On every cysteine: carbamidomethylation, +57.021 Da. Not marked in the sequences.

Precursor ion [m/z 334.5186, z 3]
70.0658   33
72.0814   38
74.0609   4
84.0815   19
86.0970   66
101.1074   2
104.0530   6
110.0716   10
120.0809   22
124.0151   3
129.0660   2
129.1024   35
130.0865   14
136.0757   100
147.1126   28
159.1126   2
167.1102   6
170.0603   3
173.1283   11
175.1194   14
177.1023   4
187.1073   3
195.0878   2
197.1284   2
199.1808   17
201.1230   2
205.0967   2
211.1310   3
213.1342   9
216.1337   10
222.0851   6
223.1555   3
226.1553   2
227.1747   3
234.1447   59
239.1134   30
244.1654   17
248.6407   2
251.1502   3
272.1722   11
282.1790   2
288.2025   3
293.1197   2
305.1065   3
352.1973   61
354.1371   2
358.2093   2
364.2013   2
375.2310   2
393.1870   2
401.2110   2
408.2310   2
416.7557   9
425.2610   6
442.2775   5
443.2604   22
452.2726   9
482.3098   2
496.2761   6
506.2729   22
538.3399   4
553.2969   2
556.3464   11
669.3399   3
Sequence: THLPGYVSK (0.99)
Elemental formula: C46H72N12O13
Monoisotopic mass: 1000.5342 Da
Error: -0.2 ppm
Share of listed intensity explained: 70%
Bonds covered: 7 of 8
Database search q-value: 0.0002
Protein's organism: Psylliodes chrysocephalus
Neutral mass: 1000.534 Da
Residues whose order the peaks leave open: T1-H2
Peak identities: 136.0757 imm. Y, 86.0970 imm. L/I, 352.1973 b3, 234.1447 y2, 72.0814 imm. V, 129.1024 y1-H2O, 70.0658 imm. P, 239.1134 b2, 147.1126 y1, 506.2729 b5, 84.0815 imm. K-NH3, 130.0865 y1-NH3, 216.1337 y2-H2O, 110.0716 imm. H, 167.1102 y3^2, 496.2761 y4, 74.0609 y1^2, 251.1502 HL internal, 187.1073 VS internal, 669.3399 b6, 223.1555 HL-CO internal, 159.1126 VS-CO internal, 248.6407 y4^2, 101.1074 imm. K, 553.2969 y5

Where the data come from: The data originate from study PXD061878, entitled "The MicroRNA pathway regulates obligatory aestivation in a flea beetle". The biological source of the sample is Psylliodes chrysocephalus. Sample conditions: material: whole body, adult females (pool of 4). Protease: trypsin. Run on Q Exactive, fragmented with HCD.